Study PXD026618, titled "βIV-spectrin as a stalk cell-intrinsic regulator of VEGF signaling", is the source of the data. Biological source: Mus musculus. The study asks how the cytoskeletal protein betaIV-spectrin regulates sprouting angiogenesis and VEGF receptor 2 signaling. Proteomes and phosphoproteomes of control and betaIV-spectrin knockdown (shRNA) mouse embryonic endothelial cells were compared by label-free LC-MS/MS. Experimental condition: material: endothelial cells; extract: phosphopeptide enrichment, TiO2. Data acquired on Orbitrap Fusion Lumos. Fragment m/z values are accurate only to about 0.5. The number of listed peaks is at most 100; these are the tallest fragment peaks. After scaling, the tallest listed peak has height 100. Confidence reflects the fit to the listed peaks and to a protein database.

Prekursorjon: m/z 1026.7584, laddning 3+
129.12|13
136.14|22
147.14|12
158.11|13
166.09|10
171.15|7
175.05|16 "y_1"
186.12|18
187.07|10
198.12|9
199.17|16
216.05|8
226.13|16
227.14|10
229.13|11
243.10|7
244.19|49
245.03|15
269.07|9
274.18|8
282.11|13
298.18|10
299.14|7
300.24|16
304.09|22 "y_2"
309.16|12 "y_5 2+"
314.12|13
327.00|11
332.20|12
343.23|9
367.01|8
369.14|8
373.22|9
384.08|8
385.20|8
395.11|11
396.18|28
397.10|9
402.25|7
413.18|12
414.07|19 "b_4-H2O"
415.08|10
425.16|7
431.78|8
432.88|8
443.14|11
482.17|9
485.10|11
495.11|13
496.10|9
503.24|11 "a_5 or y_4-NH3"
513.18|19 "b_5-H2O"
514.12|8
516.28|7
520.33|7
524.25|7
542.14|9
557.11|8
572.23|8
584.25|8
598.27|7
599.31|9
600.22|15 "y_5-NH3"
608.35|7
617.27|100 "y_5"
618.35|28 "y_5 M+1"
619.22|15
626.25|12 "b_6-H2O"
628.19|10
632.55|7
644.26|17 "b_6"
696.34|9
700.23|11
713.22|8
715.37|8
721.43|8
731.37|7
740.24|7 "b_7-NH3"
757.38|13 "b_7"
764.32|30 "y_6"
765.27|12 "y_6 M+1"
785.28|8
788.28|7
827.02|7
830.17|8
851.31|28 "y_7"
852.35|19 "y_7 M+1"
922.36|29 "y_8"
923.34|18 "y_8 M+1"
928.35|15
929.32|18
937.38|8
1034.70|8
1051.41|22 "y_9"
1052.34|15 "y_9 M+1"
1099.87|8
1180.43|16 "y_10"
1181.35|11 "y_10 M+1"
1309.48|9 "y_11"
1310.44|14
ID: ESQSVLIADGDGSEVS[+79.9663]DEEEASFPSEER
ID confidence: 55%
Alternative assignments: ESQSVLIADGDGS[+79.9663]EVSDEEEASFPSEER (45%)
These differ only in where the modification sits.
From protein: Cyclin-G-associated kinase (Gak, Q99KY4); Position in protein: 812-839; Species: Mus musculus; Neutral mass: 3077.253 Da